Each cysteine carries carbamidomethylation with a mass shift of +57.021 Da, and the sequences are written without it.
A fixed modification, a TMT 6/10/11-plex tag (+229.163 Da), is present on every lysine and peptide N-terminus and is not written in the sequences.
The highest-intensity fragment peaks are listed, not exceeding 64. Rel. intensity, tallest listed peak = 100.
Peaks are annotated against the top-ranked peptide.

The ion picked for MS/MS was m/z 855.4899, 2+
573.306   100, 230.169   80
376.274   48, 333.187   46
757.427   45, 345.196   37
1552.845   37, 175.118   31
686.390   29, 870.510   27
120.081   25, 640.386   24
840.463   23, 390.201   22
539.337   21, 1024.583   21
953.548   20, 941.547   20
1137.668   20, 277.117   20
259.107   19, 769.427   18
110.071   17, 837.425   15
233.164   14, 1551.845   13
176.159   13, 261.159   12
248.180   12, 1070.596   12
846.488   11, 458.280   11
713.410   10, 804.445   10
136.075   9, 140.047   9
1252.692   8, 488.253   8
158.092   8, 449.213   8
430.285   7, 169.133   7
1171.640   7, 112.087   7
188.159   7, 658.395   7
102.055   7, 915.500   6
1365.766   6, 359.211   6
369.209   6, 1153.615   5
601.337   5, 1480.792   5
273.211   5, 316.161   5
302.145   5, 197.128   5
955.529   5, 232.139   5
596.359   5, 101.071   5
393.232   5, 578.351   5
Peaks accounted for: 102.055 = E immonium, 136.075 = Y immonium, 230.169 = intact tag, 345.196 = b1, 376.274 = y1, 430.285 = a2, 458.280 = b2, 539.337 = y2, 573.306 = b3, 640.386 = y3, 658.395 = a4, 686.390 = b4, 757.427 = b5, 769.427 = y4, 840.463 = y5, 846.488 = precursor-H2O 2+, 870.510 = b6, 941.547 = b7, 953.548 = y6, 1024.583 = y7, 1070.596 = b8, 1137.668 = y8, 1171.640 = b9, 1252.692 = y9, 1365.766 = y10
Top candidate: DLDIALAETYK
Conf.: near certain, 99%
Modified residues: only the fixed ones
Chemical formula: C72[13C]8H130N14[15N]2O24
Mass error: -0.0 ppm
Organism: Nematostella vectensis
Measured neutral mass: 1708.965 Da

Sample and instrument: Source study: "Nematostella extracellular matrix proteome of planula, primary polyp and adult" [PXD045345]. Taxonomy: Nematostella vectensis. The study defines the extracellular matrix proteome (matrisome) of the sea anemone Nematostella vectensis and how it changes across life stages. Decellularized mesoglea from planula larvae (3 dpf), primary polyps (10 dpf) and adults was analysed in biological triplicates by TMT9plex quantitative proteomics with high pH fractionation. Recorded for this sample: material: decellularized mesoglea (extracellular matrix). Digest: trypsin. Measurements were performed with Q Exactive as the instrument.